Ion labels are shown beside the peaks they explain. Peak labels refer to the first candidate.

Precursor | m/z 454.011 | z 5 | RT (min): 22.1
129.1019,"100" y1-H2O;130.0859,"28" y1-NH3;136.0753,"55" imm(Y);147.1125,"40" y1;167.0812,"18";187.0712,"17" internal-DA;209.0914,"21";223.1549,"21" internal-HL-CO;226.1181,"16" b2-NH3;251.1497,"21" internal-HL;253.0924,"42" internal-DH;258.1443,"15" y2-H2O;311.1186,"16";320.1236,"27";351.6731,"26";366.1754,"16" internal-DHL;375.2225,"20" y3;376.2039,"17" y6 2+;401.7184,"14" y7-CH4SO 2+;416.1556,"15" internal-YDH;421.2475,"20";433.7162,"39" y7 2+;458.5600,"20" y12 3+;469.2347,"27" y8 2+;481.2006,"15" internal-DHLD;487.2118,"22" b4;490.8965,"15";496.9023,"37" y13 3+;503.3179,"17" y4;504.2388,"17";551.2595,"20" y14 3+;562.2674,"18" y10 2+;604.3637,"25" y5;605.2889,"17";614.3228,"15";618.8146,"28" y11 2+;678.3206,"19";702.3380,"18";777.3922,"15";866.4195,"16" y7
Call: NKEDQYDHLDAADM(+15.99)TKVEK
Conf.: firm
Next best: none close
Formula: C94H148N26O37S
Explained intensity: 75%
Order not shown by the fragments: N1-D4, D10-A11, V17-E18

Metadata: Sample from Homo sapiens. Sample conditions: clinical group: histologically normal; time: fetal; material: testis; extract: basic reversed-phase peptide fractionation; method: basic reversed-phase fractionation, LTQ Orbitrap Elite; fraction: 07. Protease: trypsin. Fragmentation method: HCD.